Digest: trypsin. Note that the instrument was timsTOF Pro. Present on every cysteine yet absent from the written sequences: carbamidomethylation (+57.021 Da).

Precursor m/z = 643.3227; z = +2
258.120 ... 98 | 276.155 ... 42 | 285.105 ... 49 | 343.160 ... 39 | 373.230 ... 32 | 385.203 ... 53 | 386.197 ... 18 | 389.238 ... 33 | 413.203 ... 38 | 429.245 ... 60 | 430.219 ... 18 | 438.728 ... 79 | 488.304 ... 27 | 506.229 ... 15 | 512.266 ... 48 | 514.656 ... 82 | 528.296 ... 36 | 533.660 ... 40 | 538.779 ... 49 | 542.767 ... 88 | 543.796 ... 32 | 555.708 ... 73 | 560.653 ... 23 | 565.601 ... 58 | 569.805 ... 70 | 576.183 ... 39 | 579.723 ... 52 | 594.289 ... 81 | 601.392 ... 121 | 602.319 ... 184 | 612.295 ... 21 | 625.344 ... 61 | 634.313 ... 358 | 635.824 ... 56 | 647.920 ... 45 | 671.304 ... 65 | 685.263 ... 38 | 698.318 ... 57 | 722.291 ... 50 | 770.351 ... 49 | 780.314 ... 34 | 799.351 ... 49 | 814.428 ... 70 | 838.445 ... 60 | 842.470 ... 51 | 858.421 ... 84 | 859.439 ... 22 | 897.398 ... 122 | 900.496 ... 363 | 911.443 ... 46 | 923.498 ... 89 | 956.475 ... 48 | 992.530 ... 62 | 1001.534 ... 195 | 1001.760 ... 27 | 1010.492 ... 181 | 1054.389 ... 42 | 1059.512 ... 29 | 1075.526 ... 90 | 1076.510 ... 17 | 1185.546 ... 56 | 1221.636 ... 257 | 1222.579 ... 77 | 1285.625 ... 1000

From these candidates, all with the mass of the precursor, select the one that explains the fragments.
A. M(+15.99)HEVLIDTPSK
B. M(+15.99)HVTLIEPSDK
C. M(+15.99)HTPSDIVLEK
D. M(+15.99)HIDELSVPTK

C
The b and y ions that match come to 3 for A, 3 for B, 11 for C and 3 for D.

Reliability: 99%
Annotated peaks:
- 276.155: y2
- 285.105: b2
- 389.238: y3
- 413.203: internal PSDI
- 488.304: y4
- 506.229: b5-CH4SO
- 512.266: internal PSDIV
- 569.805: y10^2+
- 601.392: y5
- 634.313: prec-H2O^2+
- 685.263: b6
- 897.398: b8
- 900.496: y8
- 1001.534: y9
- 1010.492: b9